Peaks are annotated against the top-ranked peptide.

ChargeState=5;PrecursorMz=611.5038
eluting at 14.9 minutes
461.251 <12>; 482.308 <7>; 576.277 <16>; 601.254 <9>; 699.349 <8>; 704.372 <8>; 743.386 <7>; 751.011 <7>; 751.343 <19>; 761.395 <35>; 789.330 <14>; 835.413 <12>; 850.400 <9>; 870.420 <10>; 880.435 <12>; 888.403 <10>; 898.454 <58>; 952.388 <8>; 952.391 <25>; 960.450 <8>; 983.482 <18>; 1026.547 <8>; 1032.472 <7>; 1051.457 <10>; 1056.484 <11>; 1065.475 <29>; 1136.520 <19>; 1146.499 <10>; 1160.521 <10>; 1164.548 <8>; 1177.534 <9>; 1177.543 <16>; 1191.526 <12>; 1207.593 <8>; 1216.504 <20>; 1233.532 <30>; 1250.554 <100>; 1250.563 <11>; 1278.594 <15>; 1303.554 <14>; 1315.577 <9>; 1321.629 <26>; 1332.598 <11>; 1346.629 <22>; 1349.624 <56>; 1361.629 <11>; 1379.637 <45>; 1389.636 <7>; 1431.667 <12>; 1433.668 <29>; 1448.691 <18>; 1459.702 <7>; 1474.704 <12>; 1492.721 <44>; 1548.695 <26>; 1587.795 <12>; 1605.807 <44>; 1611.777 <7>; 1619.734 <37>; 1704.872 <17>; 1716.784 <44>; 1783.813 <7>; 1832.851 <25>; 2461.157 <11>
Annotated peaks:
mz,ion
461.251,y_3 +WQK
576.277,y_4 +D
704.372,y_5 +K
761.395,y_6 +G
898.454,y_7 +H
1026.547,y_8 +K
1177.543,y_9 +C(triox)
1278.594,y_10 +T
1379.637,y_11 +T
1492.721,y_12 +L
1605.807,y_13 +L
1704.872,y_14 +V
835.413,b_7
1250.554,b_11
1349.624,b_12 +V
1448.691,b_13 +V
743.386,y_6-18
880.435,y_7-18
1160.521,y_9-17
1361.629,y_11-18
1474.704,y_12-18
1587.795,y_13-18
1233.532,b_11-17
1332.598,b_12-17
1431.667,b_13-17
1321.629,a_12
Sequences that fit:
1. NALYHVHNGEDVVLLTTC(triox)KHGKDWQK [good]
Monoisotopic mass: 3052.4825 Da | From protein: Exostosin-1 (EXT1, Q16394) | Protein's organism: Homo sapiens | Measured neutral mass: 3052.483 Da | Residues whose order the peaks leave open: N1-H7, N8-D11, W24-K26

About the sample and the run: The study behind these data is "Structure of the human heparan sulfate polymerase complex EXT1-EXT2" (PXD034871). Species of origin: Homo sapiens. The sample: strain: FreeStyle 293-F; material: purified recombinant protein complex (EXT1-EXT2); genotype: co-expression of N-terminally truncated EXT1 and EXT2 (His-tagged, secreted); extract: in-gel trypsin digest. Proteins were proteolysed with trypsin. Tandem mass spectra were obtained on Q Exactive.